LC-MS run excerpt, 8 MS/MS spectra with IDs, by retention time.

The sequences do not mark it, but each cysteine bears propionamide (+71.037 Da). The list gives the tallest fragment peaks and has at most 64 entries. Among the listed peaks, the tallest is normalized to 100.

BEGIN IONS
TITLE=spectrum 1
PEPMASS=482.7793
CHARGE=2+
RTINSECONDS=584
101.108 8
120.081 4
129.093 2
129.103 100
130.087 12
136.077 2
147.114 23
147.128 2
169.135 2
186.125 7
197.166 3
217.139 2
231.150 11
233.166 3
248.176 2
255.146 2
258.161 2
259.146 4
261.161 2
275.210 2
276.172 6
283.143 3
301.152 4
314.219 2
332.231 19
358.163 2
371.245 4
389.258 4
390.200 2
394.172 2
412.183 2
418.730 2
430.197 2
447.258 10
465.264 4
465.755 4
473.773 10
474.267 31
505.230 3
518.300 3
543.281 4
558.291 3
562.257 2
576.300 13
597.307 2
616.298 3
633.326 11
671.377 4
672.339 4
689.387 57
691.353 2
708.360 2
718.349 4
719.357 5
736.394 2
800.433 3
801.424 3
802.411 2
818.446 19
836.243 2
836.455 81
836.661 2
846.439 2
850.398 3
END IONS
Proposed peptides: {"KFLEDGKK": "almost certain"}
PTMs: none; Formula: C44H73N11O13; Calculated monoisotopic mass: 963.5389 Da; Bonds covered: 7 of 7; Order not shown by the fragments: none
What each peak is: a1 (101.108), imm F (120.081), y1-H2O (129.103), y1-NH3 (130.087), y1 (147.114), int. GK (186.125), int. FL-CO (233.166), a2 (248.176), b2-H2O (258.161), b2-NH3 (259.146), int. FL (261.161), y2 (275.210), b2 (276.172), int. DGK (301.152), y3-H2O (314.219), y3 (332.231), int. LED (358.163), b3-H2O (371.245), b3 (389.258), y7^2+ (418.730), int. EDGK (430.197), y4 (447.258), parent-H2O^2+ (473.773), parent-NH3^2+ (474.267), int. FLED (505.230), b4 (518.300), y5-H2O (558.291), y5 (576.300), b5-NH3 (616.298), b5 (633.326), y6-H2O (671.377), b6-H2O (672.339), y6 (689.387), b7-H2O (800.433), b7-NH3 (801.424), b7 (818.446), y7 (836.455)

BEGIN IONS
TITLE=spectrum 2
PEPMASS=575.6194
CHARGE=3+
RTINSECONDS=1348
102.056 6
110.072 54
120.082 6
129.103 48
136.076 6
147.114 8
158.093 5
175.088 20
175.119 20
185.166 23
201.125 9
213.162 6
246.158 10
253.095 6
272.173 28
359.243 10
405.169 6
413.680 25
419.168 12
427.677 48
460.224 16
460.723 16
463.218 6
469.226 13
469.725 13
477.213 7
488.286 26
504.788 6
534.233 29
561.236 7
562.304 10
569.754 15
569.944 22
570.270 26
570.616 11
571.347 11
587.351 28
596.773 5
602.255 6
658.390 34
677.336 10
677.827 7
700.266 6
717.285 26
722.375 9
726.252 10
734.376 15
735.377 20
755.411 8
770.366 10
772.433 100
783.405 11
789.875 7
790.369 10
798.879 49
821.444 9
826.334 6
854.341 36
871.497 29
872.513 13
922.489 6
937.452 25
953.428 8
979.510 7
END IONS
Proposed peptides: {"KGWDDDHVNAVELAR": "almost certain"}
PTMs: none; Formula: C74H113N23O25; Calculated monoisotopic mass: 1723.8278 Da; Bonds covered: 13 of 14; Order not shown by the fragments: none
What each peak is: imm E (102.056), imm H (110.072), y1-NH3 (158.093), y1 (175.119), y2 (246.158), int. DH (253.095), y3 (359.243), b7-NH3^2+ (419.168), b7^2+ (427.677), b4-H2O (469.226), b8^2+ (477.213), y4 (488.286), y9^2+ (504.788), b9^2+ (534.233), b10-NH3^2+ (561.236), y10^2+ (562.304), b10^2+ (569.754), parent-NH3^3+ (569.944), y5 (587.351), b5 (602.255), y6 (658.390), y12^2+ (677.336), b6-NH3 (700.266), b6 (717.285), y7-NH3 (755.411), y13^2+ (770.366), y7 (772.433), y14-H2O^2+ (789.875), y14-NH3^2+ (790.369), y14^2+ (798.879), b7 (854.341), y8 (871.497), b8 (953.428)

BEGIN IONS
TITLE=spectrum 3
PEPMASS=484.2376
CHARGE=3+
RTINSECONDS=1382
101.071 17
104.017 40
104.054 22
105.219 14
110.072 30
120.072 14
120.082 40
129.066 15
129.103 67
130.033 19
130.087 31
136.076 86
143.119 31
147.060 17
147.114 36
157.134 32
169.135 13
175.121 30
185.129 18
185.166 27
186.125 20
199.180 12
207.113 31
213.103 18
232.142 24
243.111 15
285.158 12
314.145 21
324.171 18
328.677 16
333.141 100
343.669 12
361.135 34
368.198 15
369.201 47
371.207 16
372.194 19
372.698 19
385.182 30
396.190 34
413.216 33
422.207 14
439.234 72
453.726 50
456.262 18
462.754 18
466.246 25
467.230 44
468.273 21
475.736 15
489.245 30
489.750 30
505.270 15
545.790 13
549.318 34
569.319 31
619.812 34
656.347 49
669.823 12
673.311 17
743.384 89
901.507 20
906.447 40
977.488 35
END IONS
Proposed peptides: {"CWIAYSSTVHGR": "almost certain"}
PTMs: only the fixed ones; Formula: C64H95N19O18S; Calculated monoisotopic mass: 1449.6823 Da; Bonds covered: 10 of 11; Order not shown by the fragments: C1-W2
What each peak is: imm H (110.072), imm Y (136.076), a1 (147.060), int. IA-CO (157.134), y1 (175.121), int. IA (185.129), y2 (232.142), y5^2+ (285.158), y6^2+ (328.677), a2 (333.141), b2 (361.135), y3 (369.201), int. WIA (371.207), y7^2+ (372.194), y8^2+ (453.726), y4 (468.273), y9^2+ (489.245), y9^2+ M+1 (489.750), y10^2+ (545.790), y5 (569.319), y6 (656.347), y7 (743.384), y8 (906.447), y9 (977.488)

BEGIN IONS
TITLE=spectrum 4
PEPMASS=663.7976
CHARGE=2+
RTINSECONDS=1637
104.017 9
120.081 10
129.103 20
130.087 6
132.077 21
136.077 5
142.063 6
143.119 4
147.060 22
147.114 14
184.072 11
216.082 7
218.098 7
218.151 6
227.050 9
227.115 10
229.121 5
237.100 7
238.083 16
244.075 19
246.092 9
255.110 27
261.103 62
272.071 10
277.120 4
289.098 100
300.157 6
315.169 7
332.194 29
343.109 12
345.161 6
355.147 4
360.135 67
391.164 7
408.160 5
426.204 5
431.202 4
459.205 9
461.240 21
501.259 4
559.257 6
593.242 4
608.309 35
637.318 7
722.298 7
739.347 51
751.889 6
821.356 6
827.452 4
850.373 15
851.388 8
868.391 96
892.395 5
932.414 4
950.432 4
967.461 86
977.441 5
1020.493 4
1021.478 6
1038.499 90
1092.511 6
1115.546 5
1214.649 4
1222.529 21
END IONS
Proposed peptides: {"NCAVEMFENAK": "almost certain"}
PTMs: only the fixed ones; Formula: C55H87N15O19S2; Calculated monoisotopic mass: 1325.5744 Da; Bonds covered: 9 of 10; Order not shown by the fragments: N1-C2
What each peak is: imm F (120.081), y1-H2O (129.103), y1-NH3 (130.087), y1 (147.114), int. CA-CO (218.098), y2 (218.151), int. VE (229.121), int. CA (246.092), a2 (261.103), b2-NH3 (272.071), int. FE (277.120), b2 (289.098), int. AVE (300.157), y3-NH3 (315.169), y3 (332.194), b3-NH3 (343.109), int. CAV (345.161), b3 (360.135), int. FEN (391.164), int. EMF (408.160), int. AVEM (431.202), b4 (459.205), y4 (461.240), y5 (608.309), y6 (739.347), y7-H2O (850.373), y7 (868.391), y8-NH3 (950.432), y8 (967.461), y9-H2O (1020.493), y9-NH3 (1021.478), y9 (1038.499)

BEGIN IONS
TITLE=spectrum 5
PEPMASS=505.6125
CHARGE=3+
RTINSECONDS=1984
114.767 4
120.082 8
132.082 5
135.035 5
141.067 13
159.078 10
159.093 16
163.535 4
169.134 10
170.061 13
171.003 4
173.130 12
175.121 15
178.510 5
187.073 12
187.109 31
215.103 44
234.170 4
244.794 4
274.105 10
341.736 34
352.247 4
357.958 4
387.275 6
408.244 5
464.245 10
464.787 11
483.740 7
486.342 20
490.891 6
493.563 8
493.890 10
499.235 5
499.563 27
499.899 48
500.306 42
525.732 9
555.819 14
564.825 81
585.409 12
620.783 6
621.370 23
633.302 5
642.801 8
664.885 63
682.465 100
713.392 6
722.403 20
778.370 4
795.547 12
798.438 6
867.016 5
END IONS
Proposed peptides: {"ADSLEALEEIRIR": "almost certain"}
PTMs: none; Formula: C64H111N19O23; Calculated monoisotopic mass: 1513.8100 Da; Bonds covered: 8 of 12; Order not shown by the fragments: E8-I12
What each peak is: a2 (159.078), y1 (175.121), b2 (187.073), b3 (274.105), y6^2+ (408.244), y7^2+ (464.787), y8^2+ (500.306), y9-H2O^2+ (555.819), y9^2+ (564.825), y10^2+ (621.370), y11^2+ (664.885), y12-H2O^2+ (713.392), y12^2+ (722.403)

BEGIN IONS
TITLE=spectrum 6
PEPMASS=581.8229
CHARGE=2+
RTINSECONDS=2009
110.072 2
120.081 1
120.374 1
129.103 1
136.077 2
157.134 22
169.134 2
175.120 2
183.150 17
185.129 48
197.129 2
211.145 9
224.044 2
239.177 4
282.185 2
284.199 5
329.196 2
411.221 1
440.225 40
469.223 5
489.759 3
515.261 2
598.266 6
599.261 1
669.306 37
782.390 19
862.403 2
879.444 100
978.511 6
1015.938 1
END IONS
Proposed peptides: {"ALVPLAEMYR": "almost certain"}
PTMs: none; Formula: C53H87N13O14S; Calculated monoisotopic mass: 1161.6216 Da; Bonds covered: 7 of 9; Order not shown by the fragments: A1-L2, M8-Y9
What each peak is: imm Y (136.077), a2 (157.134), int. VP-CO (169.134), y1 (175.120), int. PL-CO (183.150), b2 (185.129), int. VP (197.129), int. PL (211.145), int. PLA (282.185), b3 (284.199), y7^2+ (440.225), y3 (469.223), y8^2+ (489.759), y4 (598.266), y5 (669.306), y6 (782.390), y7 (879.444), y8 (978.511)

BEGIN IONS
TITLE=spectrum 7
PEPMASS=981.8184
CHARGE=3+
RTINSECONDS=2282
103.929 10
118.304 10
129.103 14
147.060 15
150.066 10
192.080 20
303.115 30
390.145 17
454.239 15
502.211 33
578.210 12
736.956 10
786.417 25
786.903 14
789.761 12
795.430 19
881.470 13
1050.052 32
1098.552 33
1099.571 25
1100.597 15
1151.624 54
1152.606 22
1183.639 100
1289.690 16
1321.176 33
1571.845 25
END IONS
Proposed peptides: {"CQSGMPAVGEVLEPFTKPHLVSGWM[+15.9949]R": "highly likely"}
PTMs: oxidation on M25; Formula: C130H203N35O37S3; Calculated monoisotopic mass: 2942.4241 Da; Bonds covered: 7 of 25; Order not shown by the fragments: C1-Q2, G4-M5, P6-A7, G9-E13, P14-K17, P18-R26
What each peak is: a1 (147.060), b2 (303.115), b3 (390.145), b5 (578.210), y13^2+ (786.417), y18^2+ (1050.052), y9 (1098.552), y19^2+ (1099.571), y21-CH4SO^2+ (1151.624), y21^2+ (1183.639), y24^2+ (1321.176), y13 (1571.845)

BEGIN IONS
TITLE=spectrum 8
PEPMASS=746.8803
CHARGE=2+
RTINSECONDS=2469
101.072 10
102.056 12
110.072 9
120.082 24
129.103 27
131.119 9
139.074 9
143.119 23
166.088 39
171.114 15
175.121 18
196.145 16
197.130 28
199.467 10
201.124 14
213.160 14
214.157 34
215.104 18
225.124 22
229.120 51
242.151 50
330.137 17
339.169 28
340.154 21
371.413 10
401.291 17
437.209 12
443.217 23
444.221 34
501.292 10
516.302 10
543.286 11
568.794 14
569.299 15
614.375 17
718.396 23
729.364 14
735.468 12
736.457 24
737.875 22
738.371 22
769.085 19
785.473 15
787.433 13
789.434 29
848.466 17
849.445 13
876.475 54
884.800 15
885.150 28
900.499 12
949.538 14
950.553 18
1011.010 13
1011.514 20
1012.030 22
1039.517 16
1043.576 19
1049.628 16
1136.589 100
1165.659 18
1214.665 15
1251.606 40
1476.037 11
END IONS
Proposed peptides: {"QLDPYSAAMDIIR": "almost certain"}
PTMs: none; Formula: C65H105N17O21S; Calculated monoisotopic mass: 1491.7392 Da; Bonds covered: 8 of 12; Order not shown by the fragments: Q1-L2, A8-D10
What each peak is: a1 (101.072), y1 (175.121), a2 (214.157), b2-NH3 (225.124), b2 (242.151), b3-H2O (339.169), b3-NH3 (340.154), y3 (401.291), b4-NH3 (437.209), y10^2+ (568.794), y10^2+ M+1 (569.299), y6 (718.396), parent-H2O^2+ (737.875), parent-NH3^2+ (738.371), y7 (789.434), y8 (876.475), y9 (1039.517), y10 (1136.589), y11 (1251.606)

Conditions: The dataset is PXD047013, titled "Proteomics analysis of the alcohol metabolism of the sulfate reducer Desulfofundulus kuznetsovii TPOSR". The sample analysed here came from Desulfofundulus sp. TPOSR. Conditions of this sample: strain: TPOSR (DSM 110707); genome: GCF_011393055.1; material: cells; treatment: lactate (20 mM) as electron donor; time: mid-exponential phase. Digestion was done with trypsin. The instrument was Orbitrap Exploris 480, and the fragmentation method was HCD.